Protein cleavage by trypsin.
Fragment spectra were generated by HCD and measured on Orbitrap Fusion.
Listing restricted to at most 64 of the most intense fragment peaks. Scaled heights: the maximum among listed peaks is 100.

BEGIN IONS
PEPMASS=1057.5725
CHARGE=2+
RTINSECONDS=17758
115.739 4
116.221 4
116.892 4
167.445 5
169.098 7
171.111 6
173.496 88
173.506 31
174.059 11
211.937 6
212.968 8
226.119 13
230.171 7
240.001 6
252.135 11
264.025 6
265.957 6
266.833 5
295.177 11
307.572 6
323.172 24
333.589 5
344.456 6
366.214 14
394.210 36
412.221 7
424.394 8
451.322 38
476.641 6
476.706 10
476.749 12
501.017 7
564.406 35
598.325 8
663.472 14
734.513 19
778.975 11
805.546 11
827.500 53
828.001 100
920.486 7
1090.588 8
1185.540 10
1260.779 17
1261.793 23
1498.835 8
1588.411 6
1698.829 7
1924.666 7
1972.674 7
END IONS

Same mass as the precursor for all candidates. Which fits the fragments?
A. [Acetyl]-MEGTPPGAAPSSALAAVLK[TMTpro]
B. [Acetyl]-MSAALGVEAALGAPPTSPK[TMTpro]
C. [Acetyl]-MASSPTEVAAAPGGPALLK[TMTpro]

Which one? A, [Acetyl]-MEGTPPGAAPSSALAAVLK[TMTpro]. Count of matched b and y ions: 9 for A, 2 for B and 3 for C.

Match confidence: 0.90
Annotated peaks: b1 = 174.059, int(PGA) = 226.119, int(PPG) = 252.135, int(PPGA) = 323.172, int(PPGAA) = 394.210, y1 = 451.322, y2 = 564.406, y3 = 663.472, y4 = 734.513, y14++ = 778.975, y5 = 805.546, y15++ = 827.500, y15++ isotope = 828.001, y10 = 1260.779, y10 isotope = 1261.793